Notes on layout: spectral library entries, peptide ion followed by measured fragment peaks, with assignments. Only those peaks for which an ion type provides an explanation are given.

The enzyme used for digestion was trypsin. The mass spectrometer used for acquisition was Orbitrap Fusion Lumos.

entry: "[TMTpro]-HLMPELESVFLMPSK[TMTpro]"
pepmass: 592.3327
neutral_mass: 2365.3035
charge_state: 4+
productMz: [120.08, 227.10, 278.18, 305.21, 318.21, 340.19, 343.70, 442.27, 451.32, 456.75, 469.23, 513.29, 538.35, 555.36, 577.81, 612.32, 618.38, 621.33, 635.40, 661.86, 686.40, 766.45, 894.47, 912.50, 1025.57, 1223.63]
height: [18, 5, 2, 4, 26, 8, 5, 12, 21, 31, 10, 17, 36, 17, 36, 100, 29, 38, 71, 28, 68, 5, 4, 4, 2, 3]
label: ["F immonium", "int PE", "b2++", "intact tag", "y3++", "int PEL", "b3++", "b1+", "y1+", "b5++", "int PELE", "b6++", "y2+", "b2+", "b7++", "b8-H2O++", "y3-NH3+", "b8++", "y3+", "b9-H2O++", "b3+", "y4+", "b5-H2O+", "b5+", "b6+", "b8-H2O+"]
Match probability: 99%

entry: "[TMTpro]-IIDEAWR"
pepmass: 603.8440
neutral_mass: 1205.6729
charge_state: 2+
productMz: [175.12, 305.21, 344.17, 390.30, 418.30, 561.28, 646.41, 775.45, 789.39, 846.49]
height: [65, 29, 17, 10, 34, 100, 36, 24, 54, 26]
label: ["y1+", "intact tag", "y2-NH3+", "a1+", "b1+", "y4+", "b3+", "b4+", "y6+", "b5+"]
Match probability: 95%

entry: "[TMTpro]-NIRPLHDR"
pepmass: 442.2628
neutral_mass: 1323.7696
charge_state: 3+
productMz: [175.12, 273.12, 305.22, 344.73, 419.26, 436.59, 518.32, 540.29, 575.84, 637.34, 776.42, 889.50]
height: [100, 6, 25, 9, 39, 12, 13, 15, 31, 83, 13, 10]
label: ["y1+", "y2-NH3+", "intact tag", "b3++", "b1+", "prec-NH3+++", "b6++", "y4+", "b7++", "y5+", "y6-NH3+", "y7-NH3+"]
Match probability: 98%

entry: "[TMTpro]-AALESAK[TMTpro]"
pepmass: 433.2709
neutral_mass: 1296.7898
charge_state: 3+
productMz: [305.21, 348.26, 376.25, 419.29, 447.29, 451.32, 522.36, 532.38, 560.37, 609.39, 689.41, 720.43, 738.43, 758.44, 776.45]
height: [28, 5, 52, 7, 100, 99, 28, 13, 49, 20, 22, 4, 3, 8, 3]
label: ["intact tag", "a1+", "b1+", "a2+", "b2+", "y1+", "y2+", "a3+", "b3+", "y3+", "b4+", "y4-H2O+", "y4+", "b5-H2O+", "b5+"]
Match probability: 99%

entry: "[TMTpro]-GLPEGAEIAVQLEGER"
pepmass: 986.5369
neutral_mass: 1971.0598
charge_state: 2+
productMz: [305.21, 361.18, 362.23, 447.32, 475.32, 484.20, 701.41, 731.37, 758.43, 829.47, 901.47, 958.52, 1014.55, 1071.60, 1142.63, 1271.66, 1272.66, 1497.75]
height: [11, 28, 75, 41, 100, 8, 16, 10, 7, 9, 11, 11, 14, 7, 16, 19, 27, 67]
label: ["intact tag", "y3+", "b1+", "a2+", "b2+", "int PEGAE", "b4+", "y6+", "b5+", "b6+", "y8+", "b7+", "y9+", "b8+", "b9+", "y12+", "y12+ 13C", "y14+"]
Match probability: 99%

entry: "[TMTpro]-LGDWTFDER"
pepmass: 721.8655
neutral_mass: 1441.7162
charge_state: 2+
productMz: [120.08, 175.12, 245.08, 263.10, 286.15, 287.13, 304.16, 305.21, 364.15, 390.30, 402.16, 403.16, 418.30, 419.19, 460.18, 475.32, 549.23, 566.25, 590.35, 650.28, 667.30, 712.86, 748.43, 776.42, 835.37, 836.36, 849.48, 853.38, 859.46, 877.47, 951.38, 968.41, 1006.53, 1024.54, 1025.43, 1139.57]
height: [3, 17, 1, 1, 2, 5, 100, 4, 1, 5, 4, 1, 11, 3, 2, 4, 2, 3, 26, 1, 4, 3, 5, 8, 2, 2, 1, 53, 4, 8, 1, 2, 1, 2, 9, 19]
label: ["F immonium", "y1+", "int DE", "int FD", "y2-H2O+", "y2-NH3+", "y2+", "intact tag", "int TFD", "a1+", "y3-NH3+", "int DWT", "b1+", "y3+", "int GDWT", "b2+", "y4-NH3+", "y4+", "b3+", "y5-NH3+", "y5+", "prec-H2O++", "a4+", "b4+", "y6-H2O+", "y6-NH3+", "a5+", "y6+", "b5-H2O+", "b5+", "y7-NH3+", "y7+", "b6-H2O+", "b6+", "y8+", "b7+"]
Match probability: 99%